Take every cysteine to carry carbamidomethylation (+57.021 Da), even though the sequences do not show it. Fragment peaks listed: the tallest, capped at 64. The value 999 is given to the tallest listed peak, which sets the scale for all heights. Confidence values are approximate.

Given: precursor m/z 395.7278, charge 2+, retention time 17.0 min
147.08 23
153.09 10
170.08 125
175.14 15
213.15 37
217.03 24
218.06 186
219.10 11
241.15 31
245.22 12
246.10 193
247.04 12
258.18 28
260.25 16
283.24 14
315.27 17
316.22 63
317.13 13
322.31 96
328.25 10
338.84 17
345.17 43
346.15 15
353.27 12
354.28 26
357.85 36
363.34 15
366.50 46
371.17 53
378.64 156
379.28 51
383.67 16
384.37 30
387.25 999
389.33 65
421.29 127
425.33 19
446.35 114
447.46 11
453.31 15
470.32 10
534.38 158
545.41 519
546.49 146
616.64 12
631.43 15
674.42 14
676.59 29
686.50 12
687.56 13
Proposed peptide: NMVSVLK
Certainty: good
PTMs: none
Calculated monoisotopic mass: 789.4419 Da
Precursor mass error: -1.0 ppm
Share of listed intensity explained: 34%
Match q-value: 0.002
Protein match: tRNA pseudouridine synthase A-like protein (Tb10.61.0690, Q387U9)
Protein positions: 500-506
Taxon: Trypanosoma brucei
Observed mass: 789.441 Da
Order not fixed by the main ion series: S4-L6
Ions assigned: 147.08 is y1, 446.35 is y4, 545.41 is y5, 676.59 is y6, 246.10 is b2, 345.17 is b3, 218.06 is a2, 447.46 is y4 13C, 546.49 is y5 13C

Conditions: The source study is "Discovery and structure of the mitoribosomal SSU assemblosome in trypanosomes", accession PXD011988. The sample was prepared from Trypanosoma brucei brucei TREU927. Conditions of this sample: strain: TREU927; material: affinity-purified mitoribosomal small subunit assembly intermediate. The protease here was trypsin. Instrument | LTQ Orbitrap Elite. The fragment scans are low resolution (about ±0.5 m/z).